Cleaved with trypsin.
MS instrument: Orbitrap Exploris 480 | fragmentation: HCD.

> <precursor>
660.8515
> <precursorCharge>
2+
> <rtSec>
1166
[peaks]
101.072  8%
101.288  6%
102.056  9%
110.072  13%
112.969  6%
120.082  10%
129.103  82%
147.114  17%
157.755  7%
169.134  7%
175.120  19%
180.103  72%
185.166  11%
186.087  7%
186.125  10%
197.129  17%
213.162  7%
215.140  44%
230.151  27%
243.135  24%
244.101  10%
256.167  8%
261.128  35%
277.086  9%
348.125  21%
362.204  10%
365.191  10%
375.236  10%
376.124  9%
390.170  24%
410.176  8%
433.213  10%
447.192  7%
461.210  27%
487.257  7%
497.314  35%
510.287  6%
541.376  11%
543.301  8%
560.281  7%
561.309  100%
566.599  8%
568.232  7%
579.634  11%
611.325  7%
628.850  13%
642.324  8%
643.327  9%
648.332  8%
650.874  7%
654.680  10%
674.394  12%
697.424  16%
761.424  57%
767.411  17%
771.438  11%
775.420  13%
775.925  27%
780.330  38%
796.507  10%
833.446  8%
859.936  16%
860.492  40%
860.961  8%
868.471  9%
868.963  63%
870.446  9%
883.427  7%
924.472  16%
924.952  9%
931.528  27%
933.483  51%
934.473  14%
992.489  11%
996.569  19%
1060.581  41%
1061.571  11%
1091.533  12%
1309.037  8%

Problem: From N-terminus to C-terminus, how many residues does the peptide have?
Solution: 12 amino acid residues.

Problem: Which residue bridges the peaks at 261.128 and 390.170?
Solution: Measured gap 129.042 versus residue mass 129.043: a match to glutamate (E).

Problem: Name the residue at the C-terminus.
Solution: K, that is, lysine.

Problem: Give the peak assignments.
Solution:
* 147.114 = y1 +K
* 365.191 = y3 +M[+15.9949]A
* 561.309 = y5 +PV
* 674.394 = y6 +I
* 761.424 = y7 +S
* 860.492 = y8 +V
* 931.528 = y9 +A
* 1060.581 = y10 +E
* 261.128 = b2 +IM[+15.9949]
* 390.170 = b3 +E
* 461.210 = b4 +A
* 560.281 = b5 +V
* 129.103 = y1-H2O
* 497.314 = y5-CH4SO
* 697.424 = y7-CH4SO
* 197.129 = b2-CH4SO
* 433.213 = a4
* 628.850 = parent-CH4SO²⁺
* 348.125 = M[+15.9949]EA internal
* 447.192 = M[+15.9949]EAV internal
* 102.056 = immonium E

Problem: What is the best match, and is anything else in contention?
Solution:
1) IM[+15.9949]EAVSIPVM[+15.9949]AK (firm, 99%)

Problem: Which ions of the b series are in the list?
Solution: b2, b3, b4 and b5.

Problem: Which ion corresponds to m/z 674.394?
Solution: The ion observed at m/z 674.394 is y6. It represents the last 6 residues (IPVMAK), charge 1+.